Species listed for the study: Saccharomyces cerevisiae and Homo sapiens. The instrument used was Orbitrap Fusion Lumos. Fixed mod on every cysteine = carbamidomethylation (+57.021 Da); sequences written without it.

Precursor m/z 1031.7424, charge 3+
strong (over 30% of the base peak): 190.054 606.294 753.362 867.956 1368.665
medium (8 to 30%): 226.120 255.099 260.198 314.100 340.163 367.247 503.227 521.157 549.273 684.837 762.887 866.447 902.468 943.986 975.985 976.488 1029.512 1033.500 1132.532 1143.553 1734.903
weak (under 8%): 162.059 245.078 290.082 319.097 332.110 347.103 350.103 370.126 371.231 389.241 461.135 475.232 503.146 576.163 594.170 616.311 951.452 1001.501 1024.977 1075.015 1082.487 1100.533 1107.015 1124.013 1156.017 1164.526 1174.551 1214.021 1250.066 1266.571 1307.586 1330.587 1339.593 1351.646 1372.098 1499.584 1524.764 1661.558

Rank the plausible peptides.
[Acetyl]-M[Oxidation]EDSM[Oxidation]DM[Oxidation]DM[Oxidation]S[Phospho]PLRPQNYLFGCELK, 99%

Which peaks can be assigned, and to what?
162.059 a1, 190.054 b1, 226.120 int. PQ, 245.078 int. ED, 255.099 b2-CH4SO, 260.198 y2, 290.082 int. CE, 314.100 int. EDS-H2O, 319.097 b2, 332.110 int. EDS, 340.163 int. PQN, 347.103 int. GCE, 350.103 int. DSM[Oxidation], 367.247 int. PLR, 370.126 b3-CH4SO, 371.231 y3-H2O, 389.241 y3, 503.146 b4-H2O, 503.227 int. PQNY, 521.157 b4, 549.273 y4, 606.294 y5, 616.311 int. PQNYL, 684.837 y11 2+, 753.362 y6, 762.887 y12 2+, 866.447 y7, 867.956 y14 2+, 902.468 y15-H3PO4 2+, 951.452 y15 2+, 975.985 y16-H3PO4 2+, 976.488 y16-H3PO4 2+ isotope, 1024.977 y16 2+, 1029.512 y8, 1033.500 y17-H3PO4 2+, 1082.487 y17 2+, 1107.015 y18-H3PO4 2+, 1143.553 y9, 1164.526 y19-H3PO4 2+, 1351.646 y11-NH3, 1368.665 y11, 1524.764 y12, 1661.558 b13-CH4SO, 1734.903 y14

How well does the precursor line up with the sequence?
The m/z calculates to 1031.7400, so the error is +2.3 ppm.

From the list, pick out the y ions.
y2, y3, y4, y5, y6, y7, y8, y9, y11, y12, y14, y15, y16 and y17.

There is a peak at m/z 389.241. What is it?
Ion y3 is the peak at m/z 389.241: the last 3 residues (ELK), charge 1+.

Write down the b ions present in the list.
b1, b2 and b4.